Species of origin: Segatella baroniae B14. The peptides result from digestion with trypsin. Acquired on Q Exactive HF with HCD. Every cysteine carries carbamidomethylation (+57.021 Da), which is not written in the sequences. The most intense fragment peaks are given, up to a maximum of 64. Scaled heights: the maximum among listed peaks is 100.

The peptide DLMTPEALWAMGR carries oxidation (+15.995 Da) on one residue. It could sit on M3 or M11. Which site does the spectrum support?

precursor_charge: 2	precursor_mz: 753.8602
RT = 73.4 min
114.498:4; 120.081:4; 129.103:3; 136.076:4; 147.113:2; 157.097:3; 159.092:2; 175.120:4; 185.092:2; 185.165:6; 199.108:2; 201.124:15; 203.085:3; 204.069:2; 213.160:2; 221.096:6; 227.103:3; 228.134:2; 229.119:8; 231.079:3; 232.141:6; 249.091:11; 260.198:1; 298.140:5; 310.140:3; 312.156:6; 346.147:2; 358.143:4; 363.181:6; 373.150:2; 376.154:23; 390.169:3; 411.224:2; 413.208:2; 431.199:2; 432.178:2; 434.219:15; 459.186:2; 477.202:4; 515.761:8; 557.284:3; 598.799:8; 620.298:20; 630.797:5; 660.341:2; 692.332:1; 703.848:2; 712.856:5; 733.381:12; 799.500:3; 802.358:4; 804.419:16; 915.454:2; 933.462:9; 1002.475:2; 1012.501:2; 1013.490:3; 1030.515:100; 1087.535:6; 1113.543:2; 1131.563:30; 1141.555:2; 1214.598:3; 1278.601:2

The modification is located at M3, i.e. DLM[+15.9949]TPEALWAMGR. The fragment evidence, b3 at 376.154, y9 at 1030.515 and y10 at 1131.563, agrees with M3 but not with M11.

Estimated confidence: confident
Marked peaks:
159.092,immonium W
175.120,y1
199.108,int. TP
201.124,a2
203.085,int. AM
221.096,int. M[+15.9949]T-28
227.103,int. PE
229.119,b2
231.079,int. M[+15.9949]T-18
232.141,y2
249.091,int. M[+15.9949]T
298.140,int. PEA
312.156,b3-64
358.143,b3-18
363.181,y3
376.154,b3
411.224,int. PEAL
434.219,y4
459.186,b4-18
477.202,b4
515.761,y9^2+
557.284,y10-18^2+
620.298,y5
630.797,y11-18^2+
733.381,y6
804.419,y7
915.454,y8-18
933.462,y8
1012.501,y9-18
1013.490,y9-17
1030.515,y9
1113.543,y10-18
1131.563,y10
1214.598,y11-64
1278.601,y11